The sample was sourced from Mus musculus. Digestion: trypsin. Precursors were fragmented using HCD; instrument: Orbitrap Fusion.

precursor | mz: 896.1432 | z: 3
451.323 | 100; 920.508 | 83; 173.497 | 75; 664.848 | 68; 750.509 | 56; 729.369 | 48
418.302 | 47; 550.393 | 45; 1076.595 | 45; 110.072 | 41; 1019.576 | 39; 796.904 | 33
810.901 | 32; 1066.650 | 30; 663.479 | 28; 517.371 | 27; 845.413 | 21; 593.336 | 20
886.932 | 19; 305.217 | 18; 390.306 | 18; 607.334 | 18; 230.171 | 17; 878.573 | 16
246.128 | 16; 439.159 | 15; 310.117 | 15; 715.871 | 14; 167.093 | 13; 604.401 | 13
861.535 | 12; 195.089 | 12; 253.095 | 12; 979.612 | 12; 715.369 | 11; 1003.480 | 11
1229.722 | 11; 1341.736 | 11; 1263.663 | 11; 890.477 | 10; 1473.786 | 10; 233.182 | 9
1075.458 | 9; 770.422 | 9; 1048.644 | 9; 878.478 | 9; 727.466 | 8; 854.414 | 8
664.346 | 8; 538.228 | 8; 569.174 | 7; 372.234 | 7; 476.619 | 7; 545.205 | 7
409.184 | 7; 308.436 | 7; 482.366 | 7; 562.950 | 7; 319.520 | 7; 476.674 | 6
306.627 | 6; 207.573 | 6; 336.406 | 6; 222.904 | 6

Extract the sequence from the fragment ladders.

The precursor ion (m/z 896.1432, charge 3+) has a neutral mass of 2685.408 Da.

From a start of water plus a proton (19.018), the y ions read from the C-terminal end:
y1 451.323: +432.305 = K(+304.21)
y2 550.393: +99.070 = V
y3 663.479: +113.086 = L/I
y4 750.509: +87.030 = S
y5 878.573: +128.064 = Q
y6 979.612: +101.039 = T
y7 1066.650: +87.038 = S
y8 1229.722: +163.072 = Y
y10 1473.786: +244.064 = a gap (could be D + E, in either order)
Spacing between the final y ion and MH+: 1212.63 = residues left unassigned

Beginning at a proton (1.007), read the b ions from the N-terminus:
b1 418.302: +417.295 = L/I with the terminal +304.21
b2 517.371: +99.069 = V
b3 604.401: +87.030 = S
b 920.508: +316.107 = residues left unassigned
b 1019.576: +99.068 = V
b 1076.595: +57.019 = G

Across the two ladders, b 1076.595 to the complement of y 1473.786: 137.04 = H

That gives (tmtpro)-LVS{316.107}VGH{244.064}YSTQSLVK(tmtpro); these steps do not settle the rest. Each L may be isoleucine.

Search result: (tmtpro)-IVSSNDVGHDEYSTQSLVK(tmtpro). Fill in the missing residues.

Gap 316.107 -> SND (316.102)
Gap 244.064 -> DE (244.070)
The peptide's calculated mass is 2685.411 Da.

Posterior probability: 99%
Marked peaks:
m/z 110.072: immonium H
m/z 167.093: GH-CO internal
m/z 195.089: GH internal
m/z 253.095: HD internal
m/z 305.217: intact tag
m/z 310.117: GHD internal
m/z 390.306: a1
m/z 409.184: DVGH internal
m/z 418.302: b1
m/z 439.159: GHDE internal
m/z 451.323: y1
m/z 517.371: b2
m/z 545.205: HDEY internal
m/z 550.393: y2
m/z 604.401: b3
m/z 607.334: b9++
m/z 663.479: y3
m/z 664.848: b10++
m/z 729.369: b11++
m/z 750.509: y4
m/z 810.901: b12++
m/z 845.413: b13-H2O++
m/z 854.414: b13++
m/z 861.535: y5-NH3
m/z 878.573: y5
m/z 890.477: precursor-NH3+++
m/z 920.508: b6
m/z 979.612: y6
m/z 1003.480: b16-H2O++
m/z 1019.576: b7
m/z 1048.644: y7-H2O
m/z 1066.650: y7
m/z 1076.595: b8
m/z 1229.722: y8
m/z 1341.736: y9-NH3
m/z 1473.786: y10